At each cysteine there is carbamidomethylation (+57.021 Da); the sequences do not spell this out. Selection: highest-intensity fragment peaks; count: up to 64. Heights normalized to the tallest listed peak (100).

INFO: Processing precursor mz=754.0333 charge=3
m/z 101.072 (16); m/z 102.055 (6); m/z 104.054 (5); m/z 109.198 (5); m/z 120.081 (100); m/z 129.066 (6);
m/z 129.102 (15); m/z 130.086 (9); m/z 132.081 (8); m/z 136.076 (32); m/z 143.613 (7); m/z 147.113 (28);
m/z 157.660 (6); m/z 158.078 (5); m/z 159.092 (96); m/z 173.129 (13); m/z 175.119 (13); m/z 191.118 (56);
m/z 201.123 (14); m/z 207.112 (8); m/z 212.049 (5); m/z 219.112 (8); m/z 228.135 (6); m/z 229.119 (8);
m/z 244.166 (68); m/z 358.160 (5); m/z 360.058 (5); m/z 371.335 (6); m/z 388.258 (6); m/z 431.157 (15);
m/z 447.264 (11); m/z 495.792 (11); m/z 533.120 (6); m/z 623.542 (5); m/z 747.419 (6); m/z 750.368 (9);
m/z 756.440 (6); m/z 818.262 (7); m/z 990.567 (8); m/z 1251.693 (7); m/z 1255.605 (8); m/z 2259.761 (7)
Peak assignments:
* 147.113 = y1 +K
* 244.166 = y2 +P
* 447.264 = y8(2+)
* 990.567 = y9 +P
* 495.792 = y9(2+)
* 1251.693 = y11 +FN
* 219.112 = b2 +AF
* 129.102 = y1-H2O
* 130.086 = y1-NH3
* 191.118 = a2
* 358.160 = int DEI
* 431.157 = int WDE
* 101.072 = imm(Q)
* 102.055 = imm(E)
* 120.081 = imm(F)
* 159.092 = imm(W)
Top hit: AFWDEICSFNPHLASQIPK, 90%
Precursor error: -0.1 ppm | Bond coverage: 6 of 18 | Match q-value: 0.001 | Source protein: Mitogen-activated protein kinase (Tb08.10J17.940, Q580X5)

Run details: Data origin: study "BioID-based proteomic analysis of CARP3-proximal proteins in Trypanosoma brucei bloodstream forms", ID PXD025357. Source species: Trypanosoma brucei. Recorded for this sample: material: cells; time: bloodstream form. The proteins had been digested by trypsin. Mass spectrometer: Q Exactive. The peak lists were processed by MaxQuant, which moves fragments of known charge to their 1+ m/z.